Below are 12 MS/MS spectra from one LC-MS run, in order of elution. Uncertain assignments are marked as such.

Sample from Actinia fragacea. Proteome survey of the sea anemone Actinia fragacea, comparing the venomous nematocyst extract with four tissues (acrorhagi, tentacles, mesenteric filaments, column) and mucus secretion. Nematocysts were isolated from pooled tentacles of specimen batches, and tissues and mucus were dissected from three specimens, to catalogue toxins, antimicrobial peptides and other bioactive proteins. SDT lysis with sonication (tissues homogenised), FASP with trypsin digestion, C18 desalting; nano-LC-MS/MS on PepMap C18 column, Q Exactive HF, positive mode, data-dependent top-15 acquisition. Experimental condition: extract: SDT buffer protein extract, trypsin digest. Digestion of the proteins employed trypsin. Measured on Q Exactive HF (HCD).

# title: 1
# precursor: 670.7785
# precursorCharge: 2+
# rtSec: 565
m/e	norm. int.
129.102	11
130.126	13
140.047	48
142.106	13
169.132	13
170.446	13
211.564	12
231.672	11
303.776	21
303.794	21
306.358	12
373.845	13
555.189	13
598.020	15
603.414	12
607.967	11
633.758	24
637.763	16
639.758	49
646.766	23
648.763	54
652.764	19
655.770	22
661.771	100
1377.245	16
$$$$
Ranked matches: none found

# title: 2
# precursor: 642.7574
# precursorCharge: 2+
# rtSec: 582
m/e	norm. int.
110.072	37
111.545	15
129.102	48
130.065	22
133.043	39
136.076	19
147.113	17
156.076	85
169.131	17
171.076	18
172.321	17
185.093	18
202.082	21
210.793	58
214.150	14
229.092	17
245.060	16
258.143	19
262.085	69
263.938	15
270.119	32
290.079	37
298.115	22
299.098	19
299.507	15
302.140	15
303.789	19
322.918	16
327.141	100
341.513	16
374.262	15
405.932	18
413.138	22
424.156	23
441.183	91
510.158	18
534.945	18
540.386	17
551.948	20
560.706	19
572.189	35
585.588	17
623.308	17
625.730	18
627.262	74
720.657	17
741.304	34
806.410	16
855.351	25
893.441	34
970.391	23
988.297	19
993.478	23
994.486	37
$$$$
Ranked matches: unknown

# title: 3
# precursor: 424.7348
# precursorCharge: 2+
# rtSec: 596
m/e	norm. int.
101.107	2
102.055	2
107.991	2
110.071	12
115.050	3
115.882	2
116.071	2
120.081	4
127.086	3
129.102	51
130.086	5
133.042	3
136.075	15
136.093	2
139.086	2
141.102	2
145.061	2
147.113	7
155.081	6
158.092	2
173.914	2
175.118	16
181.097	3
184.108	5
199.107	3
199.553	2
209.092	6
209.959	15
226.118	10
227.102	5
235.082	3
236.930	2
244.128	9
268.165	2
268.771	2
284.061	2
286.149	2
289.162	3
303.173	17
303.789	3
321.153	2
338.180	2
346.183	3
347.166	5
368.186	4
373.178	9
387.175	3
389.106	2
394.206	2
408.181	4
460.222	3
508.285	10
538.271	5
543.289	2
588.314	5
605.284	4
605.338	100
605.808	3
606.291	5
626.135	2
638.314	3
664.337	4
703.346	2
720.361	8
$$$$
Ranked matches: no confident match

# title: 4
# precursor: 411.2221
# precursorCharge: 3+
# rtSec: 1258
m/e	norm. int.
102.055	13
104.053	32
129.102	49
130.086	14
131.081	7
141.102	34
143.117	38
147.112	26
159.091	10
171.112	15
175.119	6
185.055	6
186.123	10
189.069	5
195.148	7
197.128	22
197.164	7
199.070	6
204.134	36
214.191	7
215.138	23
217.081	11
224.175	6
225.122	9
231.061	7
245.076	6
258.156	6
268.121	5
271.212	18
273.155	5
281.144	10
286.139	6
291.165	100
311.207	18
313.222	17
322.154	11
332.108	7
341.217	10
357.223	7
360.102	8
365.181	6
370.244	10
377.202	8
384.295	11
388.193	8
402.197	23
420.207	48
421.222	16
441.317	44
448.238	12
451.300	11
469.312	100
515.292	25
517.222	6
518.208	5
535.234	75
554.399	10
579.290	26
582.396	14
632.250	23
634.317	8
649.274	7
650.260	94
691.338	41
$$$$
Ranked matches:
1. GLLGKDLMC[+57.0215]PK: 50%
2. GLLGKLDMC[+57.0215]PK: 10%
Two adjacent residues could be the other way round.
Ions assigned (top candidate):
m/z 469.312: b5
m/z 535.234: y4
m/z 129.102: y1-H2O
m/z 441.317: a5
m/z 143.117: a2
m/z 104.053: Imm-M
m/z 147.112: y1
m/z 313.222: a4
m/z 171.112: b2
m/z 130.086: y1-NH3
m/z 451.300: b5-H2O
m/z 341.217: b4
m/z 517.222: y4-H2O
m/z 268.121: y4^2
m/z 518.208: y4-NH3

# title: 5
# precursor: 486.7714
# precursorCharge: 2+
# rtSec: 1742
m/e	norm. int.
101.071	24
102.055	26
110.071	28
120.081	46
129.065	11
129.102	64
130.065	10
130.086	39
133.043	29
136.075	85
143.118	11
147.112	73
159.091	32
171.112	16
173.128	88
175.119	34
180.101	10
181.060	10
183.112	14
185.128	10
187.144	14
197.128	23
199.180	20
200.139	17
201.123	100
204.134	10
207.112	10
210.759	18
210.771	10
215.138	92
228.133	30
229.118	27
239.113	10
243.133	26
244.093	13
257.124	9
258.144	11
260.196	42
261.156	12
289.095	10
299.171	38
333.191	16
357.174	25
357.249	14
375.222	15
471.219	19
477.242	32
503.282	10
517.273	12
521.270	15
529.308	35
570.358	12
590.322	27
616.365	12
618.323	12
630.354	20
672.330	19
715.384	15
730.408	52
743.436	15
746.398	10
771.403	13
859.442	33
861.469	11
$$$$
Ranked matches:
1. LENLQDIK: 98%
Formula: C42H73N11O15 | Explained intensity: 33% | Bonds covered: 7 of 7 | Source protein: MICOS complex subunit MIC19-like (LOC116301445, A0A6P8IIK0)
Ions assigned:
m/z 215.138: a2
m/z 147.112: y1
m/z 129.102: y1-H2O
m/z 730.408: y6
m/z 260.196: y2
m/z 130.086: y1-NH3
m/z 859.442: y7
m/z 102.055: Imm-E
m/z 243.133: b2
m/z 357.174: b3
m/z 101.071: Imm-Q
m/z 471.219: internal-NLQD
m/z 375.222: y3
m/z 616.365: y5
m/z 503.282: y4

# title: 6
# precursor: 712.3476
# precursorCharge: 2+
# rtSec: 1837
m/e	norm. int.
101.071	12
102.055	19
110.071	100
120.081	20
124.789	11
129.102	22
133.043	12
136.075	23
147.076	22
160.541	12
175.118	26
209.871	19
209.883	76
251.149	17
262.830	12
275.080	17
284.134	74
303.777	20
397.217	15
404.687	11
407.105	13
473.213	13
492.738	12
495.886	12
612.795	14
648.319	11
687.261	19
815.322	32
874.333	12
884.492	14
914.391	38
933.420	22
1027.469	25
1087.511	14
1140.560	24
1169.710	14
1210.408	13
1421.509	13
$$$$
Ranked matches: unidentified

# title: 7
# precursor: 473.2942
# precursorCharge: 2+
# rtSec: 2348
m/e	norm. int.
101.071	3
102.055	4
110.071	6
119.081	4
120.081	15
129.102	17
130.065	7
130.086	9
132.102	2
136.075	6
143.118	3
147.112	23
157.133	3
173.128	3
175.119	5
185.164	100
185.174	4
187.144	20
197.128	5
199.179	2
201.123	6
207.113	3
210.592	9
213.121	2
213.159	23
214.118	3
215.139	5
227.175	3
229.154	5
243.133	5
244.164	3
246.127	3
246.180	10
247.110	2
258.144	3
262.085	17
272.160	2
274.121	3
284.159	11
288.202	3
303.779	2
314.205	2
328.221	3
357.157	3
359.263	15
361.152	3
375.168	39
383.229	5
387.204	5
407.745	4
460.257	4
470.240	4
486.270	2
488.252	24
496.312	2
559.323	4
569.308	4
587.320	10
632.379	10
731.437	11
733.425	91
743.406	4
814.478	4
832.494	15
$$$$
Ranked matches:
1. LVTC[+57.0215]ILVK: 90%
Formula: C43H80N10O11S | Explained intensity: 73% | Bonds covered: 6 of 7 | Source protein: Hemicentin-1-like (LOC116308725, A0A6P8J4T8)
Ions assigned:
m/z 185.164: a2
m/z 733.425: y6
m/z 375.168: internal-TC[+57.0215]I
m/z 488.252: internal-TC[+57.0215]IL
m/z 213.159: b2
m/z 147.112: y1
m/z 262.085: internal-TC[+57.0215]
m/z 129.102: y1-H2O
m/z 832.494: y7
m/z 359.263: y3
m/z 246.180: y2
m/z 632.379: y5
m/z 587.320: b5
m/z 130.086: y1-NH3
m/z 201.123: internal-VT
m/z 229.154: y2-NH3
m/z 387.204: internal-C[+57.0215]IL
m/z 559.323: a5
m/z 407.745: y7-H2O^2
m/z 814.478: y7-H2O
m/z 569.308: b5-H2O
m/z 361.152: internal-VTC[+57.0215]
m/z 227.175: internal-IL
m/z 274.121: internal-C[+57.0215]I
m/z 246.127: internal-C[+57.0215]I-CO
m/z 357.157: internal-TC[+57.0215]I-H2O
m/z 173.128: internal-VT-CO
m/z 199.179: internal-IL-CO
m/z 314.205: b3
m/z 486.270: internal-C[+57.0215]ILV

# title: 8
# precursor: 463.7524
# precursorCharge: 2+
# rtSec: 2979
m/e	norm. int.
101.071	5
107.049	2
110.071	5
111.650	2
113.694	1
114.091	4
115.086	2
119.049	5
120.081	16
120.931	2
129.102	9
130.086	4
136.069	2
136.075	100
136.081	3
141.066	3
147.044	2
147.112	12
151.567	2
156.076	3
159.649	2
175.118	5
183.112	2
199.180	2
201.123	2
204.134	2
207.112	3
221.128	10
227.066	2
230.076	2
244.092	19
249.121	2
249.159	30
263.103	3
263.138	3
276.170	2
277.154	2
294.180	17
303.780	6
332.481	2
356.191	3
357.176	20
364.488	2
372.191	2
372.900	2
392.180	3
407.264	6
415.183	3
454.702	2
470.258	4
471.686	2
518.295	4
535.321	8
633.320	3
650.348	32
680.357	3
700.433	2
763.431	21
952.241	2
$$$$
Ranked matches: not identified

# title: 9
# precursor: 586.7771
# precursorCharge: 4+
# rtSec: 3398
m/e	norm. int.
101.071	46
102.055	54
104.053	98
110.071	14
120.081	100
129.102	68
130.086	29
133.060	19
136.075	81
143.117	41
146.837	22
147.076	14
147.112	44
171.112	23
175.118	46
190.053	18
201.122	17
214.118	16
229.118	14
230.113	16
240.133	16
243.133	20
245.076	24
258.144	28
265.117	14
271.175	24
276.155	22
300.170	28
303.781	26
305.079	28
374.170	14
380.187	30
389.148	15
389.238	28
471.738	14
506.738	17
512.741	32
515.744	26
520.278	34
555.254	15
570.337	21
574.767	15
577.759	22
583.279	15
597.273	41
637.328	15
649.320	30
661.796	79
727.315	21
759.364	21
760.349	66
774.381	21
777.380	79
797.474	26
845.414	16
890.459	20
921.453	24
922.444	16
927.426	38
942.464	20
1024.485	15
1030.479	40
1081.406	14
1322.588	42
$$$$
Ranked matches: unassigned

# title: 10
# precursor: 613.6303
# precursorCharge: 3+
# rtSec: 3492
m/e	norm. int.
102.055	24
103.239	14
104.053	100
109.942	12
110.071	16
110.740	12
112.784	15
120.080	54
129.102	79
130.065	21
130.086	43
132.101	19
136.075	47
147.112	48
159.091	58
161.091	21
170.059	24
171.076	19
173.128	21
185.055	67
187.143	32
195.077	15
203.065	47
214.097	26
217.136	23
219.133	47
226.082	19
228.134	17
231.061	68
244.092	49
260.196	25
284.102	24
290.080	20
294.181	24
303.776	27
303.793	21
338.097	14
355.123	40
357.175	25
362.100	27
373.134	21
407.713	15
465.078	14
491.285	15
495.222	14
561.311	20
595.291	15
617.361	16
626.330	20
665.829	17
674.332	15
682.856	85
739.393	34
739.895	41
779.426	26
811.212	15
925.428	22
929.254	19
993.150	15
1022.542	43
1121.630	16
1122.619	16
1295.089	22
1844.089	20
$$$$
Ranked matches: no confident match

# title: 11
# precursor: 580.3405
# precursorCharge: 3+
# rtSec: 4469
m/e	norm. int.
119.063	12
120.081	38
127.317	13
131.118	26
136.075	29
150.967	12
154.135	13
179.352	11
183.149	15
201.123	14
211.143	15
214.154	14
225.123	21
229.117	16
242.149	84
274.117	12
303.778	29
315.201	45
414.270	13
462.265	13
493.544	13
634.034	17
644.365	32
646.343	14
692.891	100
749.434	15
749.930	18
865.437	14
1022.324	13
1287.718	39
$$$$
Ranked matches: no peptide assigned

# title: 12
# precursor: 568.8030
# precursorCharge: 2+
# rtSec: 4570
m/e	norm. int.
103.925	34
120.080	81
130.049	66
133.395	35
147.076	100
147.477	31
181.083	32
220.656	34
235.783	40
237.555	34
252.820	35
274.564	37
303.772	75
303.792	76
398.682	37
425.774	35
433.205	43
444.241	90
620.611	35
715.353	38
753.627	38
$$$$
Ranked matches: unassigned